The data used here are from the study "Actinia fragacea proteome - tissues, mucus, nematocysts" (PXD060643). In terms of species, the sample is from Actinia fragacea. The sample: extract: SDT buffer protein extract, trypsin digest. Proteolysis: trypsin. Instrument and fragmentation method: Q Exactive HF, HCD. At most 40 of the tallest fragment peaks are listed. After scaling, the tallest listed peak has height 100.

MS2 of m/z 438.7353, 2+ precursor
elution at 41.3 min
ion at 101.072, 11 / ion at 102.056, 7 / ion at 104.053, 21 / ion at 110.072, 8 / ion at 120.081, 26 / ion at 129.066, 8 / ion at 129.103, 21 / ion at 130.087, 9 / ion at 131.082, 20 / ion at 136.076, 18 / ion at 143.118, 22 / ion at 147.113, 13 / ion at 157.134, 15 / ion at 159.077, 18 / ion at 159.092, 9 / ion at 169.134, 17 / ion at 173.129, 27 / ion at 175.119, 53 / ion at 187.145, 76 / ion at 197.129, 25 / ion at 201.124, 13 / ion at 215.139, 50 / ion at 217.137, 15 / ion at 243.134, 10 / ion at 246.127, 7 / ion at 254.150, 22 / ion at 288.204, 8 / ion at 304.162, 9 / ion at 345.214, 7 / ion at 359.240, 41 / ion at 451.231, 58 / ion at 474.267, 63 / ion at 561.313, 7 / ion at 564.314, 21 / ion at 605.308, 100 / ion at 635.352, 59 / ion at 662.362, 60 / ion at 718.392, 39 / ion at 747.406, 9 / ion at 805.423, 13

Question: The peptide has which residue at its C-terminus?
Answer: Residue: arginine (R).

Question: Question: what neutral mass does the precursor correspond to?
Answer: Computed: 875.456 Da. Method: (m/z − 1.00728) × 2.

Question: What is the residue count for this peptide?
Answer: 8 residues in total.

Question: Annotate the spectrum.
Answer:
  175.119 y1
  288.204 y2
  359.240 y3
  474.267 y4
  605.308 y5
  718.392 y6
  805.423 y7
  159.077 b2
  254.150 b3-H2O
  131.082 a2
  104.053 imm. M

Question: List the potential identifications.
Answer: {"ASLMDAIR": 0.99}

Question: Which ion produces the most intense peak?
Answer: For m/z 605.308, the assignment is y5: the last 5 residues (MDAIR), charge 1+.

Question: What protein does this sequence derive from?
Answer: WASH complex subunit 1-like (LOC116288382, A0A6P8H3S6, Actinia tenebrosa), residues 358 to 365.

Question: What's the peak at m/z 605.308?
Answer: The annotation at m/z 605.308 is y5, which stands for the last 5 residues (MDAIR), charge 1+.